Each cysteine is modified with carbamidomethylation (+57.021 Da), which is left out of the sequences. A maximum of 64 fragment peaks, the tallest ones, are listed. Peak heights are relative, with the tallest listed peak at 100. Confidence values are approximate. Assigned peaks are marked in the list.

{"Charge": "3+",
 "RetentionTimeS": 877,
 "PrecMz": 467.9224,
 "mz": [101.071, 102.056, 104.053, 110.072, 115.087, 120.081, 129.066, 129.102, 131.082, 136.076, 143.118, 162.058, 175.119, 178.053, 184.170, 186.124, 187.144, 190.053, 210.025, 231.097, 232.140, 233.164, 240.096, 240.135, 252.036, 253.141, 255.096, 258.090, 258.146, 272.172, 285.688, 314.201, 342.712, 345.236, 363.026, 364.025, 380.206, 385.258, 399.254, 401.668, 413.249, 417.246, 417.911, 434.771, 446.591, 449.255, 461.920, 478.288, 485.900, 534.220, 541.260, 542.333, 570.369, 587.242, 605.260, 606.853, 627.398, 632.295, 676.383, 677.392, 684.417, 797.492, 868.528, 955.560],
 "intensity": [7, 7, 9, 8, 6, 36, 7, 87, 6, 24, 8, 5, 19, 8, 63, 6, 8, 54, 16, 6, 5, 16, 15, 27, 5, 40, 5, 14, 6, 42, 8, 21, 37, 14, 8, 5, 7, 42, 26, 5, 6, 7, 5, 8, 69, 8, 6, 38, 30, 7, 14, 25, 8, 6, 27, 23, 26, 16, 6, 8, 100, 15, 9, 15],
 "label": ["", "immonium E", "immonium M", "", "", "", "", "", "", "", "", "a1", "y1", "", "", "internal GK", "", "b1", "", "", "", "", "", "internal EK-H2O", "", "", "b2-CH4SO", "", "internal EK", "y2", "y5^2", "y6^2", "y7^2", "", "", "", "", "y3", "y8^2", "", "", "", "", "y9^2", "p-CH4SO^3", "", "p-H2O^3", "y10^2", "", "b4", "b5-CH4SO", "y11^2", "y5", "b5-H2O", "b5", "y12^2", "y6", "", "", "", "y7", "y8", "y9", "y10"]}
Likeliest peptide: [Acetyl]-M[Oxidation]EKSALGGGKLPR
Probability: 99%
Modifications: acetylation on the N-terminus and oxidation on M1
Calculated monoisotopic mass: 1400.7446 Da
Share of listed intensity explained: 58%
Source protein: Probable C-mannosyltransferase DPY19L2 (DPY19L2, Q6NUT2)
Neutral mass: 1400.745 Da

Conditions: Source species: Homo sapiens. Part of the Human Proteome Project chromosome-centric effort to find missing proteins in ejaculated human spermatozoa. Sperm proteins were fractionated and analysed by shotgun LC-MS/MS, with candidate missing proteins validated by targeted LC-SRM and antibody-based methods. The spectra were recorded with HCD fragmentation.